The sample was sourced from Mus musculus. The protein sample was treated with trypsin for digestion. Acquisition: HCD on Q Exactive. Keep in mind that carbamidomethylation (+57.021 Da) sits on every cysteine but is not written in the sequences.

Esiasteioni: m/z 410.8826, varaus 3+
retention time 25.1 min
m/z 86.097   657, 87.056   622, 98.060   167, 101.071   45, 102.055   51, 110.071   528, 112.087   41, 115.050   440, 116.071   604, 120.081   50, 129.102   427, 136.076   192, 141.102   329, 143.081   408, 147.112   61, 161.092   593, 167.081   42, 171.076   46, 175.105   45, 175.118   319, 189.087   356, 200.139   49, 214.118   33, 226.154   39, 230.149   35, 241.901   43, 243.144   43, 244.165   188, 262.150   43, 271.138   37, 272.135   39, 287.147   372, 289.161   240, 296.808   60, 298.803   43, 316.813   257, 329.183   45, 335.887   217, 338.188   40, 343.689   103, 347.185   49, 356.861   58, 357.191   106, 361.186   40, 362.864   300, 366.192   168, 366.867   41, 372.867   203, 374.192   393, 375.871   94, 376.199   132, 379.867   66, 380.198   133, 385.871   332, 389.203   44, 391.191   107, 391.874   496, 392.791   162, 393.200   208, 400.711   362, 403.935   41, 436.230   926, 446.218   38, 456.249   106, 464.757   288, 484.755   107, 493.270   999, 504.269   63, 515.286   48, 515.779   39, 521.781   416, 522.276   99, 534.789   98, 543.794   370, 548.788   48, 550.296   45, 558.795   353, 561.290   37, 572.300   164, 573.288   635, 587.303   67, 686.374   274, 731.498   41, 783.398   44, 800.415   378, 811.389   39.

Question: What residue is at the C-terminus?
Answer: Residue: arginine (R).

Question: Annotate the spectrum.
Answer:
mz,ion
175.118,y1
289.161,y2
436.230,y3
573.288,y4
287.147,y4 2+
686.374,y5
343.689,y5 2+
800.415,y6
400.711,y6 2+
521.781,y7 2+
572.300,y8 2+
189.087,b2
272.135,y2-NH3
171.076,b2-H2O
389.203,b6-H2O 2+
161.092,a2
86.097,imm. L/I
87.056,imm. N
110.071,imm. H
112.087,imm. R-NH3
120.081,imm. F

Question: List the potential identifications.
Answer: STK[GG]NLHFNR
Conf.: almost certain

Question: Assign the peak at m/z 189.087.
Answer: m/z 189.087 is due to b2, that is, the first 2 residues (ST), charge 1+.

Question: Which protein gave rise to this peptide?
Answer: ATP-dependent DNA helicase DDX31 (Ddx31, Q6NZQ2), residues 246 to 254.

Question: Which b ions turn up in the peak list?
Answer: b2.